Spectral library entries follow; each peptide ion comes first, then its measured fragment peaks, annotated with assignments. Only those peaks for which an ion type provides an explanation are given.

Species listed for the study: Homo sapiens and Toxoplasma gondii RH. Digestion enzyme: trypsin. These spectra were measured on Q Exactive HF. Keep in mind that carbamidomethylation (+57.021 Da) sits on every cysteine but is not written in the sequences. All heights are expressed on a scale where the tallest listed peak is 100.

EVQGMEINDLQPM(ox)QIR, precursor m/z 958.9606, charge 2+
MZ: 175.1194 | i: 6 | ion: y1 / MZ: 229.1186 | i: 4 | ion: b2 / MZ: 339.1676 | i: 9 | ion: b3-H2O / MZ: 396.1889 | i: 23 | ion: b4-H2O / MZ: 446.1712 | i: 7 | ion: int QGME / MZ: 527.2307 | i: 7 | ion: b5-H2O /
MZ: 596.3522 | i: 62 | ion: y5-CH4SO / MZ: 643.3238 | i: 8 | ion: y5-NH3 / MZ: 656.2734 | i: 6 | ion: b6-H2O / MZ: 660.3522 | i: 79 | ion: y5 / MZ: 724.4130 | i: 20 | ion: y6-CH4SO / MZ: 788.4092 | i: 25 | ion: y6 /
MZ: 837.4998 | i: 36 | ion: y7-CH4SO / MZ: 901.4944 | i: 16 | ion: y7 / MZ: 952.5203 | i: 13 | ion: y8-CH4SO / MZ: 1016.5115 | i: 20 | ion: y8 / MZ: 1066.5677 | i: 100 | ion: y9-CH4SO / MZ: 1130.5623 | i: 79 | ion: y9 /
MZ: 1179.6514 | i: 66 | ion: y10-CH4SO / MZ: 1243.6453 | i: 41 | ion: y10 / MZ: 1308.6877 | i: 71 | ion: y11-CH4SO / MZ: 1372.6866 | i: 38 | ion: y11 / MZ: 1496.7455 | i: 95 | ion: y13-CH4SO / MZ: 1560.7552 | i: 27 | ion: y13
Confidence: 90%

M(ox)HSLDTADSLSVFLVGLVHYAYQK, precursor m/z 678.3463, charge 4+
MZ: 120.0811 | i: 3 | ion: imm. F / MZ: 159.1132 | i: 1 | ion: int SV-CO / MZ: 173.1290 | i: 3 | ion: int SL-CO / MZ: 187.1081 | i: 1 | ion: int SV / MZ: 201.1239 | i: 2 | ion: int SL / MZ: 219.1490 | i: 1 | ion: int VF-CO /
MZ: 221.1035 | i: 1 | ion: b2-CH4SO / MZ: 233.1648 | i: 4 | ion: int FL-CO / MZ: 247.1447 | i: 2 | ion: int VF / MZ: 258.1461 | i: 1 | ion: y2-NH3 / MZ: 261.1606 | i: 3 | ion: int FL / MZ: 285.1018 | i: 4 | ion: b2 /
MZ: 334.1761 | i: 7 | ion: int SVF / MZ: 351.1517 | i: 2 | ion: b6 2+ / MZ: 360.2299 | i: 2 | ion: int VFL / MZ: 372.1334 | i: 2 | ion: b3 / MZ: 377.6653 | i: 2 | ion: b7-H2O 2+ / MZ: 405.2030 | i: 1 | ion: y6 2+ /
MZ: 438.2365 | i: 3 | ion: y3 / MZ: 444.1814 | i: 2 | ion: b8 2+ / MZ: 447.2612 | i: 3 | ion: int LSVF / MZ: 467.2053 | i: 2 | ion: b4-H2O / MZ: 487.6965 | i: 2 | ion: b9 2+ / MZ: 509.2704 | i: 5 | ion: y4 /
MZ: 536.2467 | i: 2 | ion: b5-CH4SO / MZ: 539.7906 | i: 10 | ion: y9 2+ / MZ: 578.7441 | i: 3 | ion: b11-H2O 2+ / MZ: 589.3240 | i: 17 | ion: y10 2+ / MZ: 600.2465 | i: 8 | ion: b5 / MZ: 645.8615 | i: 9 | ion: y11 2+ /
MZ: 672.3365 | i: 10 | ion: y5 / MZ: 683.2781 | i: 8 | ion: b6-H2O / MZ: 701.2869 | i: 17 | ion: b6 / MZ: 719.3986 | i: 20 | ion: y12 2+ / MZ: 772.3323 | i: 10 | ion: b7 / MZ: 809.4031 | i: 29 | ion: y6 /
MZ: 812.4473 | i: 4 | ion: y14 2+ / MZ: 887.3548 | i: 25 | ion: b8 / MZ: 908.4749 | i: 17 | ion: y7 / MZ: 956.3792 | i: 36 | ion: b9-H2O / MZ: 974.3938 | i: 28 | ion: b9 / MZ: 1021.5540 | i: 9 | ion: y8 /
MZ: 1078.5702 | i: 100 | ion: y9 / MZ: 1156.5020 | i: 9 | ion: b11-H2O / MZ: 1177.6417 | i: 53 | ion: y10 / MZ: 1290.7068 | i: 25 | ion: y11
Confidence: 99%

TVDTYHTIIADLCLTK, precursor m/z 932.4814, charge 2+
MZ: 136.0760 | i: 6 | ion: imm. Y / MZ: 201.1231 | i: 7 | ion: b2 / MZ: 248.1618 | i: 7 | ion: y2 / MZ: 361.2443 | i: 6 | ion: y3 / MZ: 521.2780 | i: 15 | ion: y4 / MZ: 634.3572 | i: 21 | ion: y5 /
MZ: 672.3431 | i: 7 | ion: b12 2+ / MZ: 689.3260 | i: 22 | ion: a6 / MZ: 717.3193 | i: 25 | ion: b6 / MZ: 749.3827 | i: 25 | ion: y6 / MZ: 766.4006 | i: 10 | ion: y13-NH3 2+ / MZ: 818.3797 | i: 31 | ion: b7 /
MZ: 820.4275 | i: 17 | ion: y7 / MZ: 913.4496 | i: 55 | ion: b8-H2O / MZ: 1046.5811 | i: 38 | ion: y9 / MZ: 1147.6324 | i: 74 | ion: y10 / MZ: 1230.5992 | i: 100 | ion: b11 / MZ: 1284.6998 | i: 60 | ion: y11
Confidence: 99%

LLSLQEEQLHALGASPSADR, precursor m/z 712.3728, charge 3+
MZ: 175.1194 | i: 10 | ion: y1 / MZ: 199.1809 | i: 13 | ion: a2 / MZ: 541.2759 | i: 8 | ion: y11 2+ / MZ: 545.2701 | i: 18 | ion: y5 / MZ: 632.2996 | i: 15 | ion: y6 / MZ: 760.3585 | i: 63 | ion: y8 /
MZ: 790.8860 | i: 9 | ion: y15 2+ / MZ: 846.4078 | i: 43 | ion: y16-NH3 2+ / MZ: 855.4244 | i: 13 | ion: y9-H2O / MZ: 873.4456 | i: 69 | ion: y9 / MZ: 911.4482 | i: 13 | ion: y17 2+ / MZ: 944.4868 | i: 85 | ion: y10 /
MZ: 954.9722 | i: 45 | ion: y18 2+ / MZ: 1063.5247 | i: 18 | ion: y11-H2O / MZ: 1081.5374 | i: 100 | ion: y11 / MZ: 1194.6036 | i: 51 | ion: y12
Confidence: 90%

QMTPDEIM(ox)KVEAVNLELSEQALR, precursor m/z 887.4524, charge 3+
MZ: 175.1199 | i: 5 | ion: y1 / MZ: 342.1317 | i: 6 | ion: int PDE / MZ: 361.1555 | i: 4 | ion: b3 / MZ: 487.2965 | i: 5 | ion: y4 / MZ: 616.3511 | i: 8 | ion: y5 / MZ: 684.2705 | i: 5 | ion: b6-H2O /
MZ: 695.3283 | i: 11 | ion: b12 2+ / MZ: 703.3755 | i: 48 | ion: y6 / MZ: 730.3489 | i: 7 | ion: int PDEIM(ox)K / MZ: 798.3317 | i: 7 | ion: b7-NH3 / MZ: 816.4637 | i: 50 | ion: y7 / MZ: 945.5053 | i: 87 | ion: y8 /
MZ: 1058.5734 | i: 25 | ion: y9 / MZ: 1172.6329 | i: 100 | ion: y10 / MZ: 1271.6888 | i: 23 | ion: y11 / MZ: 1342.7336 | i: 26 | ion: y12 / MZ: 1471.7784 | i: 51 | ion: y13
Confidence: 99%

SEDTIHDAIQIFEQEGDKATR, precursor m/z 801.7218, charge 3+
MZ: 120.0812 | i: 6 | ion: imm. F / MZ: 215.1396 | i: 7 | ion: int TI / MZ: 444.2166 | i: 9 | ion: y8-NH3 2+ / MZ: 475.3014 | i: 18 | ion: y4 / MZ: 555.7571 | i: 7 | ion: b10 2+ / MZ: 647.3488 | i: 31 | ion: y6 /
MZ: 758.3741 | i: 8 | ion: y7-H2O / MZ: 776.3887 | i: 34 | ion: y7 / MZ: 869.3627 | i: 55 | ion: b8 / MZ: 887.4306 | i: 26 | ion: y8-NH3 / MZ: 904.4504 | i: 39 | ion: y8 / MZ: 920.9485 | i: 11 | ion: y16-NH3 2+ /
MZ: 929.4646 | i: 42 | ion: y16 2+ / MZ: 982.4515 | i: 59 | ion: b9 / MZ: 1015.4814 | i: 27 | ion: y9-H2O / MZ: 1033.4939 | i: 82 | ion: y9 / MZ: 1110.5023 | i: 89 | ion: b10 / MZ: 1180.5645 | i: 100 | ion: y10 /
MZ: 1223.5990 | i: 35 | ion: b11 / MZ: 1293.6440 | i: 32 | ion: y11
Confidence: 99%